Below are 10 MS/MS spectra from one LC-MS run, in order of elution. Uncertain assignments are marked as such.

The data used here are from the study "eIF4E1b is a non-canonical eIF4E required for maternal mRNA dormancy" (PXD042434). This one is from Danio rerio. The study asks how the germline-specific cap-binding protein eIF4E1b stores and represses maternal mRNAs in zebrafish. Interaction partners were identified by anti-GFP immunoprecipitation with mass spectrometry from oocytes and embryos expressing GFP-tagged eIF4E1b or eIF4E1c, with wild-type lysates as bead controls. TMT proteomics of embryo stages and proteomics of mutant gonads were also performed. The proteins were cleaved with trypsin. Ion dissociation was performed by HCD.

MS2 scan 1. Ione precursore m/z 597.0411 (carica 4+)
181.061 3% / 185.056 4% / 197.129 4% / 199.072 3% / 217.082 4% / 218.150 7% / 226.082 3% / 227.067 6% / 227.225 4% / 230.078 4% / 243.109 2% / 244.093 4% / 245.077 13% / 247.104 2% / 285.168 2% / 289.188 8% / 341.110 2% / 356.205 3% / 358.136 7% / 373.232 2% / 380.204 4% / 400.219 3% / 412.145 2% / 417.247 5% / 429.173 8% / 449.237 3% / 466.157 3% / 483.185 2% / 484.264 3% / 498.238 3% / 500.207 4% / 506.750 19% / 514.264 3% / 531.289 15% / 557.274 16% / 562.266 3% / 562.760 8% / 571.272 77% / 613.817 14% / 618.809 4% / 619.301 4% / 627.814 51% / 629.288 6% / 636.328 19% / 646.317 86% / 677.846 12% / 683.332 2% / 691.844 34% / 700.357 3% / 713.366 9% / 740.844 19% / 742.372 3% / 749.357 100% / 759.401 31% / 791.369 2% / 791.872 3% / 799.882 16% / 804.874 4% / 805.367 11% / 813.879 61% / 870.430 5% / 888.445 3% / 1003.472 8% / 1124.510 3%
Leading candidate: RQAQQERDELQDEIN[+0.9840]NQAAK
Assignment confidence: good, 95%
Not ruled out: RQAQQERDELQDEINN[+0.9840]QAAK [speculative, 5%]
The fragments leave the site open.
Theoretical neutral mass: 2384.1316 Da; Error: +1.5 ppm; Matched intensity: 82%; Bond coverage: 15 of 19
Annotated peaks for the first candidate: 217.082 [int. DE-CO] | 218.150 [y2] | 227.067 [int. DE-H2O] | 230.078 [int. N[+0.9840]N] | 243.109 [int. NQ] | 244.093 [int. QD] | 245.077 [int. DE] | 285.168 [b2] | 289.188 [y3] | 356.205 [b3] | 358.136 [int. N[+0.9840]NQ] | 380.204 [y7 2+] | 400.219 [y4-NH3] | 417.247 [y4] | 429.173 [int. N[+0.9840]NQA] | 449.237 [b7 2+] | 484.264 [b4] | 498.238 [b8-NH3 2+] | 506.750 [b8 2+] | 514.264 [y5-NH3] | 531.289 [y5] | 562.266 [b9-H2O 2+] | 562.760 [b9-NH3 2+] | 571.272 [b9 2+] | 618.809 [b10-H2O 2+] | 619.301 [b10-NH3 2+] | 627.814 [b10 2+] | 629.288 [y6-NH3] | 646.317 [y6] | 683.332 [b11-NH3 2+] | 691.844 [b11 2+] | 740.844 [b12-NH3 2+] | 742.372 [y7-NH3] | 749.357 [b12 2+] | 759.401 [y7] | 804.874 [b13-H2O 2+] | 805.367 [b13-NH3 2+] | 813.879 [b13 2+] | 888.445 [y8] | 1003.472 [y9] | 1124.510 [b9-NH3]

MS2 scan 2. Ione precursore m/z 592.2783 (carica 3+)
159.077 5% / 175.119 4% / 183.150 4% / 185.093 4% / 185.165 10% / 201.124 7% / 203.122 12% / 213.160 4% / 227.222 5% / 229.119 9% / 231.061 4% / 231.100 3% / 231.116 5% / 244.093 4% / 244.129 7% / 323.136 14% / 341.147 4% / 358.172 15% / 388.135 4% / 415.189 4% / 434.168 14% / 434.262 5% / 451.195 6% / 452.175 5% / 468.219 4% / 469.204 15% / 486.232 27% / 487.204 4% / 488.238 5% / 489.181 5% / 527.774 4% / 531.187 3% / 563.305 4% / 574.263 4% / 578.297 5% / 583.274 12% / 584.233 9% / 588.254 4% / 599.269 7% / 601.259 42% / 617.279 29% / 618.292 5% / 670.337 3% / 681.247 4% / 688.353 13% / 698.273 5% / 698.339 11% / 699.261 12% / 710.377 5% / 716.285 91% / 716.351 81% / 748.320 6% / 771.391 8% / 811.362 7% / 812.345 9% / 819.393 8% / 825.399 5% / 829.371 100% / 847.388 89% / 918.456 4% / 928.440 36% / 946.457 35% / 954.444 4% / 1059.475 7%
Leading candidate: KTEEEVMVLDDQNN[-17.0265]K
Assignment confidence: tentative, 50%
Not ruled out: KTEEEVMVLDDQN[-17.0265]NK [speculative, 25%]; something unlisted [speculative, 25%]
The fragments leave the site open.
Annotated peaks for the first candidate: 185.165 [int. VL-CO] | 201.124 [int. EV-CO] | 203.122 [int. VM-CO] | 213.160 [int. VL] | 229.119 [int. EV] | 231.061 [int. DD] | 231.100 [int. TE] | 231.116 [int. VM] | 244.093 [int. DQ] | 244.129 [y2] | 341.147 [y3-NH3] | 358.172 [y3] | 388.135 [int. EEE] | 415.189 [y7 2+] | 468.219 [y4-H2O] | 469.204 [y4-NH3] | 486.232 [y4] | 487.204 [int. EEEV] | 488.238 [b4] | 489.181 [int. TEEE] | 584.233 [y5-NH3] | 599.269 [b5-H2O] | 601.259 [y5] | 617.279 [b5] | 688.353 [a6] | 698.273 [y6-H2O] | 698.339 [b6-H2O] | 699.261 [y6-NH3] | 716.285 [y6] | 716.351 [b6] | 811.362 [y7-H2O] | 812.345 [y7-NH3] | 819.393 [a7] | 829.371 [y7] | 847.388 [b7] | 918.456 [a8] | 928.440 [y8] | 946.457 [b8] | 1059.475 [y9]

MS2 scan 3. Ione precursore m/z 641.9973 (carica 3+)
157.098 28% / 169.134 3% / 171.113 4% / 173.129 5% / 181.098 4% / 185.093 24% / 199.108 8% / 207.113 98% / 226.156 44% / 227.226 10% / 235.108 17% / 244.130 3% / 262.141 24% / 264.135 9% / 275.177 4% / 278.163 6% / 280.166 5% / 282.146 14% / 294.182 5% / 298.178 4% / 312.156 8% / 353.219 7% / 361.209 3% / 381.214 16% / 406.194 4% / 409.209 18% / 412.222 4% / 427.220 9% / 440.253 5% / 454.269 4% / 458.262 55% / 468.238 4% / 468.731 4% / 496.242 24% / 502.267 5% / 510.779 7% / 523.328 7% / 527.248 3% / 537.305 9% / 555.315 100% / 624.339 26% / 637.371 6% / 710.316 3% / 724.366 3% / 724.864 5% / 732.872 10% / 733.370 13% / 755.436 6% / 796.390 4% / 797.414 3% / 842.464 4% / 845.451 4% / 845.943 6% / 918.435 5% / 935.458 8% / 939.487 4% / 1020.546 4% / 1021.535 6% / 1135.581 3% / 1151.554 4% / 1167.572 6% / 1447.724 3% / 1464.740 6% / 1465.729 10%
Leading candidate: AYPKPTVNNN[-17.0265]SISPPVDK
Assignment confidence: tentative, 45%
Not ruled out: AYPKPTVN[-17.0265]NNSISPPVDK [speculative, 15%]; AYPKPTVNN[-17.0265]NSISPPVDK [speculative, 15%]; something unlisted [speculative, 25%]
The fragments leave the site open.
Annotated peaks for the first candidate: 157.098 [int. SP-CO] | 171.113 [int. PT-CO] | 181.098 [int. PT-H2O] | 185.093 [int. SP] | 199.108 [int. PT] | 207.113 [a2] | 226.156 [int. PK] | 235.108 [b2] | 244.130 [y2-H2O] | 262.141 [y2] | 264.135 [int. SPP-H2O] | 278.163 [y5 2+] | 280.166 [int. PTV-H2O] | 282.146 [int. SPP] | 294.182 [int. PPV] | 298.178 [int. PTV] | 312.156 [int. PVD] | 361.209 [y3] | 381.214 [int. SPPV] | 409.209 [int. PPVD] | 412.222 [int. PTVN] | 440.253 [y4-H2O] | 458.262 [y4] | 523.328 [int. PKPTV] | 537.305 [y5-H2O] | 555.315 [y5] | 624.339 [y6-H2O] | 637.371 [int. PKPTVN] | 724.366 [y14-NH3 2+] | 724.864 [b14-H2O 2+] | 732.872 [y14 2+] | 733.370 [y14 2+ 13C] | 755.436 [y7] | 842.464 [y8] | 845.451 [y16 2+] | 939.487 [y9] | 1151.554 [b11-H2O] | 1167.572 [y11] | 1447.724 [y14-NH3] | 1464.740 [y14]

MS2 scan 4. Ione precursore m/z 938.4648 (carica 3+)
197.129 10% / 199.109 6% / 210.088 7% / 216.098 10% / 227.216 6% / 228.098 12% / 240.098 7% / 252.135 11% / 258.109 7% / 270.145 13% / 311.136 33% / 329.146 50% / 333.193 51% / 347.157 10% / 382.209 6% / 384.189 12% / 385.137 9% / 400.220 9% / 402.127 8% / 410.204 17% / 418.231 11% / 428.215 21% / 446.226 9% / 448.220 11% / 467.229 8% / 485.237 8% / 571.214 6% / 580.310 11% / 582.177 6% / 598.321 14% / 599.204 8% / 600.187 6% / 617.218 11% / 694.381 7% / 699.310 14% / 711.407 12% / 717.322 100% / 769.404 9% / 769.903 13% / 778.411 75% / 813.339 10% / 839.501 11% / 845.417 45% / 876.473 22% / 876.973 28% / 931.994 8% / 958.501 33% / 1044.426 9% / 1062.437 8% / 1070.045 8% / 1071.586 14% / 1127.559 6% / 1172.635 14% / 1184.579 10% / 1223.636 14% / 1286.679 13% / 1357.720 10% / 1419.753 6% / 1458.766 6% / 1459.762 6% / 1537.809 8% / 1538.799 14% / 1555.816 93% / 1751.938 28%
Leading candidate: ASSTVNNGN[+0.9840]SQPVPTANTIIKPGDDWK with an M+1 precursor
Assignment confidence: tentative, 55%
Not ruled out: ASSTVNN[+0.9840]GNSQPVPTANTIIKPGDDWK with an M+1 precursor [speculative, 20%]; ASSTVNNGNSQ[+0.9840]PVPTANTIIKPGDDWK with an M+1 precursor [speculative, 10%]; something unlisted [speculative, 15%]
Annotated peaks for the first candidate: 197.129 [int. PV] | 199.109 [int. PT] | 216.098 [y3-NH3 2+] | 228.098 [b3-H2O] | 252.135 [int. PTA-H2O] | 270.145 [int. PTA] | 329.146 [b4-H2O] | 333.193 [y2] | 347.157 [b4] | 384.189 [int. PTAN] | 385.137 [int. PGDD] | 400.220 [int. ANTI] | 418.231 [a5] | 428.215 [b5-H2O] | 446.226 [b5] | 448.220 [y3] | 485.237 [int. PTANT] | 571.214 [int. PGDDW] | 580.310 [int. PVPTAN] | 598.321 [int. PTANTI] | 699.310 [y6-H2O] | 717.322 [y6] | 769.404 [y14-H2O 2+] | 769.903 [y14-NH3 2+] | 778.411 [y14 2+] | 845.417 [y7] | 876.473 [y16 2+] | 876.973 [y16 2+ 13C] | 931.994 [y17-NH3 2+] | 958.501 [y8] | 1044.426 [b11-NH3] | 1070.045 [y20 2+] | 1071.586 [y9] | 1172.635 [y10] | 1286.679 [y11] | 1357.720 [y12] | 1458.766 [y13] | 1459.762 [y13 13C] | 1537.809 [y14-H2O] | 1538.799 [y14-NH3] | 1555.816 [y14] | 1751.938 [y16]

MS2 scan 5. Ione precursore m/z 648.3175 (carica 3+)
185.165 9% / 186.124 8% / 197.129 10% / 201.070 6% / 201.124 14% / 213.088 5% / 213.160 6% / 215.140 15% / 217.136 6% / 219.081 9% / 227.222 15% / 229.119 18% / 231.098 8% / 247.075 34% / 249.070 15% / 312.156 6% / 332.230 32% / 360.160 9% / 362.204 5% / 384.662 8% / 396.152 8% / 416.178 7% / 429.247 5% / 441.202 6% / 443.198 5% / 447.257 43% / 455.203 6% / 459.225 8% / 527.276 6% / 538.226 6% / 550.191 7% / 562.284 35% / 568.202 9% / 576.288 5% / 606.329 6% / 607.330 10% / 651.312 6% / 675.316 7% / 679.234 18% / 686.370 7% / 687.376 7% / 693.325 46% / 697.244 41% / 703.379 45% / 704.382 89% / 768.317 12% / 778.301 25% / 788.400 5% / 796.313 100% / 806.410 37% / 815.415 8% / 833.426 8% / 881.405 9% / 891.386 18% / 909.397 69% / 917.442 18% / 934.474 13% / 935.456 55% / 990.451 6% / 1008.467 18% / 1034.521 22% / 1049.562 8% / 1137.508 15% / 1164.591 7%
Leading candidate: EEHGDEVLVELMDN[+0.9840]GKK
Assignment confidence: good, 90%
Not ruled out: none
Theoretical neutral mass: 1941.8990 Da; Error: +16.3 ppm; Matched intensity: 70%; Bond coverage: 11 of 16
Annotated peaks: 185.165 [int. VL-CO] | 186.124 [int. GK] | 201.124 [int. EV-CO] | 213.160 [int. VL] | 219.081 [int. MD-CO] | 229.119 [int. EV] | 231.098 [a2] | 247.075 [int. MD] | 332.230 [y3] | 360.160 [int. LMD] | 396.152 [b3] | 416.178 [int. DN[+0.9840]GK] | 429.247 [y4-H2O] | 447.257 [y4] | 455.203 [b8 2+] | 459.225 [y8-H2O 2+] | 550.191 [b5-H2O] | 562.284 [y5] | 568.202 [b5] | 675.316 [y6-H2O] | 679.234 [b6-H2O] | 693.325 [y6] | 697.244 [b6] | 768.317 [a7] | 778.301 [b7-H2O] | 788.400 [y7-H2O] | 796.313 [b7] | 806.410 [y7] | 881.405 [a8] | 891.386 [b8-H2O] | 909.397 [b8] | 917.442 [y8-H2O] | 935.456 [y8] | 990.451 [b9-H2O] | 1008.467 [b9] | 1034.521 [y9] | 1137.508 [b10]

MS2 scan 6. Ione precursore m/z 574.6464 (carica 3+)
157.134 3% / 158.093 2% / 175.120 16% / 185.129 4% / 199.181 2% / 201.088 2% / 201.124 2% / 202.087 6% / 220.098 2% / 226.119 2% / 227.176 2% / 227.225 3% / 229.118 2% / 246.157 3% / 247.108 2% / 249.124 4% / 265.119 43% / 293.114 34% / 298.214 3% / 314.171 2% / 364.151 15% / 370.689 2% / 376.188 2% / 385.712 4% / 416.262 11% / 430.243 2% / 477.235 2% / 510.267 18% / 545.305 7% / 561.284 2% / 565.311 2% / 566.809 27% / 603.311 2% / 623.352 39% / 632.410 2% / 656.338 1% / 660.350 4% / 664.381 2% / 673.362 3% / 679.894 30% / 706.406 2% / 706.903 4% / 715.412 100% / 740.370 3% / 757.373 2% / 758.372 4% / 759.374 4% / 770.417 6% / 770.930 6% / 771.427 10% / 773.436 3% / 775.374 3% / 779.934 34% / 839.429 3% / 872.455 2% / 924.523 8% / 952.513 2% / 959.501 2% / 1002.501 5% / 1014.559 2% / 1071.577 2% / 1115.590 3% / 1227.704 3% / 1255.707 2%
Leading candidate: no peptide assigned

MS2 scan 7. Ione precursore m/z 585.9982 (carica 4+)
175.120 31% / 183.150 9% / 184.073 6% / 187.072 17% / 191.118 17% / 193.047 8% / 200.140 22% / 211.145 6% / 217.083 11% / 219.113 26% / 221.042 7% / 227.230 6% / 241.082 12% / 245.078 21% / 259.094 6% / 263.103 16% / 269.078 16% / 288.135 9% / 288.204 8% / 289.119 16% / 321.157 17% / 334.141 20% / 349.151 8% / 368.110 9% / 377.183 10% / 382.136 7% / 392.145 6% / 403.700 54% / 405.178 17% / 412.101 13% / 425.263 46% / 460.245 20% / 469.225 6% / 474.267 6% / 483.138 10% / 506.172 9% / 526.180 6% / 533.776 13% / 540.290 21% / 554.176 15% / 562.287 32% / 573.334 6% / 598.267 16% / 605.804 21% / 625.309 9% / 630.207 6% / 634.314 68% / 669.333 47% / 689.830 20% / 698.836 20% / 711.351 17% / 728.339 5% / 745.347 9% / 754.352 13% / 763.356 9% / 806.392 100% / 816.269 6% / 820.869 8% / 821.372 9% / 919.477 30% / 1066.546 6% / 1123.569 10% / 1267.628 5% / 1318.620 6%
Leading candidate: N[+0.9840]AFAC[+45.9877]FDEEGSGFIHEDHLR
Assignment confidence: good, 90%
Not ruled out: none
Annotated peaks: 175.120 [y1] | 187.072 [b2] | 191.118 [int. AF-CO] | 193.047 [int. AC[+45.9877]-CO] | 217.083 [int. DE-CO] | 219.113 [int. AF] | 221.042 [int. AC[+45.9877]] | 241.082 [int. EE-H2O] | 245.078 [int. DE] | 259.094 [int. EE] | 263.103 [int. FD] | 288.204 [y2] | 334.141 [b3] | 349.151 [int. GSGF] | 368.110 [int. FAC[+45.9877]] | 377.183 [a4] | 382.136 [int. HED] | 392.145 [int. FDE] | 403.700 [y6 2+] | 405.178 [b4] | 412.101 [int. C[+45.9877]FD] | 425.263 [y3] | 460.245 [y7 2+] | 483.138 [int. AC[+45.9877]FD] | 526.180 [a5] | 533.776 [y8 2+] | 540.290 [y4] | 554.176 [b5] | 562.287 [y9 2+] | 605.804 [y10 2+] | 625.309 [y11-H2O 2+] | 634.314 [y11 2+] | 669.333 [y5] | 689.830 [y12-H2O 2+] | 698.836 [y12 2+] | 754.352 [y13-H2O 2+] | 763.356 [y13 2+] | 806.392 [y6] | 816.269 [b7] | 820.869 [y14 2+] | 821.372 [y14 2+ 13C] | 919.477 [y7] | 1066.546 [y8] | 1123.569 [y9] | 1267.628 [y11]

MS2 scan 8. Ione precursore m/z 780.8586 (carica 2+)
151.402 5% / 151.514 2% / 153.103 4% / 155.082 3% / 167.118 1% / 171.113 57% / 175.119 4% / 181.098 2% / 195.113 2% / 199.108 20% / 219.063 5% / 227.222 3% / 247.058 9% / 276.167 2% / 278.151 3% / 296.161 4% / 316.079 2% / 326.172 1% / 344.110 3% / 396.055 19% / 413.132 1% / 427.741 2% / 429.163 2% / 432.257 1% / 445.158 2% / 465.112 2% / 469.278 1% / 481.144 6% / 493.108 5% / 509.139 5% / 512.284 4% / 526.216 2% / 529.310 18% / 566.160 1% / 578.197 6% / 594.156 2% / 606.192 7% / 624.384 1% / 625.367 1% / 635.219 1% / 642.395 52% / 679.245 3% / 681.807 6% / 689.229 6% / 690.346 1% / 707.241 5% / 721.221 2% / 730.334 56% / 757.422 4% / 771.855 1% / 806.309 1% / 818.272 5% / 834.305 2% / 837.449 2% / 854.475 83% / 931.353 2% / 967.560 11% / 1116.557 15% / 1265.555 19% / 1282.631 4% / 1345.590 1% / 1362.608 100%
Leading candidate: TPPC[+45.9877]C[+45.9877]LPDIPGVTR
Assignment confidence: good, 90%
Not ruled out: none
Annotated peaks: 155.082 [int. PG] | 167.118 [int. PP-CO] | 171.113 [a2] | 175.119 [y1] | 181.098 [b2-H2O] | 195.113 [int. PP] | 199.108 [b2] | 219.063 [int. PC[+45.9877]-CO] | 247.058 [int. PC[+45.9877]] | 276.167 [y2] | 278.151 [b3-H2O] | 296.161 [b3] | 326.172 [int. LPD] | 344.110 [int. PPC[+45.9877]] | 396.055 [int. PC[+45.9877]C[+45.9877]] | 427.741 [y8 2+] | 432.257 [y4] | 445.158 [b4] | 493.108 [int. PPC[+45.9877]C[+45.9877]] | 509.139 [int. PC[+45.9877]C[+45.9877]L] | 512.284 [y5-NH3] | 529.310 [y5] | 566.160 [a5] | 594.156 [b5] | 606.192 [int. PPC[+45.9877]C[+45.9877]L] | 624.384 [y6-H2O] | 625.367 [y6-NH3] | 642.395 [y6] | 679.245 [a6] | 681.807 [y12 2+] | 689.229 [b6-H2O] | 707.241 [b6] | 721.221 [int. PC[+45.9877]C[+45.9877]LPD] | 730.334 [y13 2+] | 757.422 [y7] | 771.855 [p-H2O 2+] | 837.449 [y8-NH3] | 854.475 [y8] | 967.560 [y9] | 1116.557 [y10] | 1265.555 [y11] | 1345.590 [y12-NH3] | 1362.608 [y12]

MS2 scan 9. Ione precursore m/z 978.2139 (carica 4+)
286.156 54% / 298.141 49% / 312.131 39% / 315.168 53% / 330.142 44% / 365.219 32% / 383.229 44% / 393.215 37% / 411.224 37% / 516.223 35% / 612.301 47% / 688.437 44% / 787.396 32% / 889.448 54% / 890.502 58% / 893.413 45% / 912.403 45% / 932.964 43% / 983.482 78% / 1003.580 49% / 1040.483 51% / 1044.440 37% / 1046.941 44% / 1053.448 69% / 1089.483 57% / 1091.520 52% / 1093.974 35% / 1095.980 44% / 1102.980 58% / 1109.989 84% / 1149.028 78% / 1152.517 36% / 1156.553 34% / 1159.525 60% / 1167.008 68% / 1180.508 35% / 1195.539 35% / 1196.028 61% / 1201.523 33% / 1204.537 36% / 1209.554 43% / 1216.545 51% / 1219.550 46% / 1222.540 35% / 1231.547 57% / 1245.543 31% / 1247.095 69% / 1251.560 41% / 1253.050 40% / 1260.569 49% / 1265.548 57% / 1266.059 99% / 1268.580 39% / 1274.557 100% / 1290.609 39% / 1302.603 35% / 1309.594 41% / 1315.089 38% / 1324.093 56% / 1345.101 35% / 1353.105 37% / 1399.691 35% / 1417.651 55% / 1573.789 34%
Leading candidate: LN[+0.9840]SQSFLDSHSISPVDSETSGFSSGSDHLSDLLSSLR
Assignment confidence: tentative, 55%
Not ruled out: LNSQ[+0.9840]SFLDSHSISPVDSETSGFSSGSDHLSDLLSSLR [speculative, 35%]
Annotated peaks for the first candidate: 298.141 [b3-H2O] | 312.131 [int. SHS] | 688.437 [y6] | 787.396 [y15 2+] | 889.448 [y17 2+] | 890.502 [y8] | 932.964 [y18 2+] | 983.482 [y19 2+] | 1003.580 [y9] | 1040.483 [y30 3+] | 1091.520 [y21 2+] | 1149.028 [y22 2+] | 1247.095 [y24 2+] | 1290.609 [y25 2+] | 1417.651 [b13] | 1573.789 [y15]

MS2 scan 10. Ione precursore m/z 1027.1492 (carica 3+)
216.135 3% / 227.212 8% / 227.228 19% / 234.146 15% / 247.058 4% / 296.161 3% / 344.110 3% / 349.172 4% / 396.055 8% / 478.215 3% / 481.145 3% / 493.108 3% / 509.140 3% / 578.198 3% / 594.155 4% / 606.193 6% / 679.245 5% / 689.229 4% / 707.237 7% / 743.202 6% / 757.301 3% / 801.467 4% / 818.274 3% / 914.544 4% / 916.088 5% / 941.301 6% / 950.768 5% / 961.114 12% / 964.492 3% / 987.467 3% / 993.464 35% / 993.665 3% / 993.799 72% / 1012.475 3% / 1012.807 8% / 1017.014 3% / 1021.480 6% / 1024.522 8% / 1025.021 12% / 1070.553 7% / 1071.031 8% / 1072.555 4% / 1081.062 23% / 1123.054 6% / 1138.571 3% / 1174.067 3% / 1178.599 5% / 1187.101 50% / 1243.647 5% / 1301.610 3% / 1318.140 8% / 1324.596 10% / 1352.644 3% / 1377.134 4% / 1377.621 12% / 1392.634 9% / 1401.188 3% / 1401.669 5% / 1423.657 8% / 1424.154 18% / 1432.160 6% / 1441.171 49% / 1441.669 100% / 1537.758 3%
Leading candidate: unknown